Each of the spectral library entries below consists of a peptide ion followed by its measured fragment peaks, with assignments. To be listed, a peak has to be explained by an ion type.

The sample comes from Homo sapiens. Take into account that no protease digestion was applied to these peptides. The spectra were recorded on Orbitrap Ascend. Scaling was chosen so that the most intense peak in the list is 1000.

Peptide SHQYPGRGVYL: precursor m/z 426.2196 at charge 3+
110.071 (146) imm H
132.102 (272) y1
136.076 (809) imm Y
197.104 (111) a2
225.098 (740) b2
353.156 (205) b3
516.223 (119) b4
630.337 (283) internal PGRGVY
883.423 (449) b8
954.492 (631) a9
982.490 (1000) b9
1117.560 (183) a10
1145.549 (154) b10
P(correct): 0.99

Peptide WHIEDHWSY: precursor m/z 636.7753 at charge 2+
136.076 (720) imm Y
159.092 (176) imm W
182.081 (746) y1
251.103 (84) y2-H2O
269.113 (1000) y2
324.146 (154) b2
818.361 (83) b6
949.409 (115) y7
1091.469 (79) b8
1272.542 (142) precursor
P(correct): 0.99

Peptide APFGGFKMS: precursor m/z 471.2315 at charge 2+
120.081 (287) imm F
141.102 (300) a2
169.097 (122) b2
217.134 (292) internal PF-CO
237.090 (79) y2
245.129 (81) internal PF
262.119 (59) internal FGG
276.171 (75) internal FK
365.186 (97) y3
390.214 (70) internal GGFK
506.240 (60) internal PFGGF
569.276 (81) y5
577.276 (61) b6
626.298 (500) y6
634.335 (69) internal PFGGFK
705.375 (146) b7
773.366 (771) y7
852.407 (51) y8-H2O
870.421 (1000) y8
941.457 (112) precursor
P(correct): 0.99